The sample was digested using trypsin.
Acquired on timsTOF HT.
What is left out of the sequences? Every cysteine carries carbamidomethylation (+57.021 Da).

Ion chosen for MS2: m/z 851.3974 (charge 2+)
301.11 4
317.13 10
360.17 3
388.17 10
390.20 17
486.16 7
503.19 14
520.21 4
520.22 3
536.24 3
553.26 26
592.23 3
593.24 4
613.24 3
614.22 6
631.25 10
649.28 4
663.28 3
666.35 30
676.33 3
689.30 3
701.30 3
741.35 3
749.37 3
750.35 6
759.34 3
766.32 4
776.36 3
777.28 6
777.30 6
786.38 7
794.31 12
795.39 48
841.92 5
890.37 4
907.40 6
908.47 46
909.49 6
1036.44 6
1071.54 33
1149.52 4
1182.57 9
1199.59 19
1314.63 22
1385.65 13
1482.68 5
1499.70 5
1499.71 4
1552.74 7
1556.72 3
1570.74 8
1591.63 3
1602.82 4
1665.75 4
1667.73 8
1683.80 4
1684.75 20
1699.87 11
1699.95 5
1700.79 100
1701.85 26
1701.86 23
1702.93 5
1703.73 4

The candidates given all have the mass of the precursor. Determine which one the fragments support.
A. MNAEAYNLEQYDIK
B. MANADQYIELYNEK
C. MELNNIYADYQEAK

The answer is B.

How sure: 0.99
Ions assigned:
y6	795.39
y7	908.47
y8	1071.54
y5	666.35
y4	553.26
y10	1314.63
y9	1199.59
y3	390.20
b5	503.19
y11	1385.65
b7	794.31
b6	631.25
b4	388.17
b3	317.13
y9-NH3	1182.57
y13	1570.74
y13-H2O	1552.74
b5-NH3	486.16
b7-NH3	777.28
b6-NH3	614.22
y12^2	750.35
b9	1036.44
b8	907.40
y12	1499.70
y12-NH3	1482.68
internal-NAD	301.11
a7	766.32
b10	1149.52
b8-NH3	890.37
y4-NH3	536.24
b6-H2O	613.24
a4	360.17
y12-H2O^2	741.35